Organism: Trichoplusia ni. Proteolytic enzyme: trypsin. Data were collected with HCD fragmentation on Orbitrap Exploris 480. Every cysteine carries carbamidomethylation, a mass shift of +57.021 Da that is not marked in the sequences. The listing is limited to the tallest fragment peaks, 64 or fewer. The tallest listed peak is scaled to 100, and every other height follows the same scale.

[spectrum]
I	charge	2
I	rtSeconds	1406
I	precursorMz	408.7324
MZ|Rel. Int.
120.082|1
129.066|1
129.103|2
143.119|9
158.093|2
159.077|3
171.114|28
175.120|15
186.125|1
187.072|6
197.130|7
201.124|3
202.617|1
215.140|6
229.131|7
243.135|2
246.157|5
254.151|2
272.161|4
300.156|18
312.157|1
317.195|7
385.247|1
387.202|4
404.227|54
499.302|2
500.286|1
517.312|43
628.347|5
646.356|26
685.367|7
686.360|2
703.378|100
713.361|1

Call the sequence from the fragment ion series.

At charge 2+, a precursor m/z of 408.7324 gives a neutral mass of 815.450 Da.

y-ion series, C-terminus onward, starting at 19.018 (water plus a proton):
y1 175.120: +156.102 = R
y2 246.157: +71.037 = A
y3 317.195: +71.038 = A
y4 404.227: +87.032 = S
y5 517.312: +113.085 = L/I
y6 646.356: +129.044 = E
y7 703.378: +57.022 = G
Beyond the last y ion, up to the whole peptide (MH+): 113.08 = L/I

The b ladder begins at 1.007 (a proton) and is read from the N-terminus:
b2 171.114: +170.107 = a mass that would fit A + V, or G + L/I
b3 300.156: +129.042 = E

The peptide LGEISAAR is the match, with a theoretical mass of 815.450 Da. These steps cannot tell L from I.

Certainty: near certain
Marked peaks: 143.119: a2 | 158.093: y1-NH3 | 159.077: internal SA | 171.114: b2 | 175.120: y1 | 187.072: internal GE | 201.124: internal IS | 202.617: y4 2+ | 215.140: internal EI-CO | 229.131: y2-NH3 | 243.135: internal EI | 246.157: y2 | 272.161: a3 | 300.156: b3 | 317.195: y3 | 387.202: y4-NH3 | 404.227: y4 | 499.302: y5-H2O | 500.286: y5-NH3 | 517.312: y5 | 628.347: y6-H2O | 646.356: y6 | 685.367: y7-H2O | 703.378: y7